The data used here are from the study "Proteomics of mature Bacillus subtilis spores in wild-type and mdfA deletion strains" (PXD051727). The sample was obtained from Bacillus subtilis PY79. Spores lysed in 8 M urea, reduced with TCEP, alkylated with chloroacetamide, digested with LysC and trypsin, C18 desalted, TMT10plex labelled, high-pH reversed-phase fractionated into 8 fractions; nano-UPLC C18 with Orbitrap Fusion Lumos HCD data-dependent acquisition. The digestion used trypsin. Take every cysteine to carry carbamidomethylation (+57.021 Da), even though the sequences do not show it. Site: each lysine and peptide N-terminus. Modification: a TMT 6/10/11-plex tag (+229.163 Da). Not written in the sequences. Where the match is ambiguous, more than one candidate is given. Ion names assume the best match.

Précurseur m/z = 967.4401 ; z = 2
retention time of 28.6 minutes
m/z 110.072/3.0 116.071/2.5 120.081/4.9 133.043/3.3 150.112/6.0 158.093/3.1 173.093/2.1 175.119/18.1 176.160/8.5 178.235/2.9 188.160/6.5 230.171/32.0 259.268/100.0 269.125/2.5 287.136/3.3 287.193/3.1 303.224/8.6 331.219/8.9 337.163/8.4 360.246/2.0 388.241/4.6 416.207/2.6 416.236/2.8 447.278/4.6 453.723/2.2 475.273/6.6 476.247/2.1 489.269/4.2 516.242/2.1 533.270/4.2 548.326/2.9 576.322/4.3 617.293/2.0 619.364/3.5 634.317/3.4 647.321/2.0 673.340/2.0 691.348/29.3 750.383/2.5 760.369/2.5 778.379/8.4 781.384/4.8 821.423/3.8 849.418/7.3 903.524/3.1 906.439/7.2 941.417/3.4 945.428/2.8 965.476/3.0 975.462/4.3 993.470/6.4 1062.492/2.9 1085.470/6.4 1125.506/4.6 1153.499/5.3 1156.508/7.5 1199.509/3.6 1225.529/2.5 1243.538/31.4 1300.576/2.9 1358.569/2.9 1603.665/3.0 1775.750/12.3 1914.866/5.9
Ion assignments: cleaved tag = 230.171 | y12 = 1243.538 | b5 = 691.348 | y1 = 175.119 | b1 = 331.219 | a1 = 303.224 | b6 = 778.379 | y11 = 1156.508 | b7 = 849.418 | b8 = 906.439 | b3 = 475.273 | y10 = 1085.470 | b9 = 993.470 | b10 = 1153.499 | immonium F = 120.081 | y7 = 781.384 | b2 = 388.241 | a10 = 1125.506 | a3 = 447.278 | b9-H2O = 975.462 | b4 = 576.322 | y5 = 533.270 | a7 = 821.423 | y6 = 634.317 | y8 = 941.417 | immonium C(cam) = 133.043 | y2-NH3 = 287.136 | y1-NH3 = 158.093 | a9 = 965.476 | y16 = 1603.665 | a4 = 548.326 | b11 = 1300.576 | y13 = 1358.569 | y12-H2O = 1225.529 | b6-H2O = 760.369 | a6 = 750.383 | int. TA = 173.093 | y4 = 476.247 | y5-NH3 = 516.242 | b5-H2O = 673.340 | y6-NH3 = 617.293 | a2 = 360.246
Peptide: TGSTDSAGSCFTGTAER - confident, 99%
Modified residues: only the fixed ones | Precursor error: -1.5 ppm | Explained intensity: 59% | Bond coverage: 14 of 16 | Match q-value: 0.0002 | Protein: D-alanyl-D-alanine carboxypeptidase DacA (dacA, P08750) | Protein positions: 259-275 | Species: Bacillus subtilis | Order not fixed by the main ion series: T14-E16